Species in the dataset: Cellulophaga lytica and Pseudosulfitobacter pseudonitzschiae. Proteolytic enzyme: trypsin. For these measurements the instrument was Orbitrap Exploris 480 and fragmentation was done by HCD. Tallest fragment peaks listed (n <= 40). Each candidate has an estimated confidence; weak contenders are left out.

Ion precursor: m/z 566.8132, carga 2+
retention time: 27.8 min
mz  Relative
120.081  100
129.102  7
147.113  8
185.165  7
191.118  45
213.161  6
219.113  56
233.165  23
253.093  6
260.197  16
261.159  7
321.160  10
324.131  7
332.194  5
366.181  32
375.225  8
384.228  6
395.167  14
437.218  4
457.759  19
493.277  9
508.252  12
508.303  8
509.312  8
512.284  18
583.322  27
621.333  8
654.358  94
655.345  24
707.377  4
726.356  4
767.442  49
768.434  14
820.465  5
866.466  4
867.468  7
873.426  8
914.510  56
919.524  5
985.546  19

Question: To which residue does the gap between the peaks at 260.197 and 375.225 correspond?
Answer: Difference 115.028, in line with aspartate (D) (residue mass 115.027).

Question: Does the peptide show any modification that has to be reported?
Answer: No, none to report.

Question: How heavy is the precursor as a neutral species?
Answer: By the relation M = (m/z − 1.00728) × 2, M is 1131.612 Da.

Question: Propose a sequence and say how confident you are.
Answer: FAFIAAHDLK, 0.99

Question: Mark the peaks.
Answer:
mz,ion
120.081,imm. F
654.358,y6
219.113,b2
914.510,y8
767.442,y7
191.118,a2
366.181,b3
583.322,y5
233.165,int. FI-CO
457.759,y8^2
985.546,y9
512.284,y4
260.197,y2
395.167,int. AAHD
493.277,y9^2
147.113,y1
873.426,b8
375.225,y3
324.131,int. AHD
129.102,y1-H2O
261.159,int. FI
253.093,int. HD
384.228,y7^2
437.218,b8^2

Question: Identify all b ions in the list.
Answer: b2, b3 and b8.

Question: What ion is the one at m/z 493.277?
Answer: The m/z 493.277 peak is y9^2, meaning the last 9 residues (AFIAAHDLK), charge 2+.

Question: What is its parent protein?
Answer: histidine kinase (Celly_1787, F0RBX6, Cellulophaga lytica), residues 185 to 194.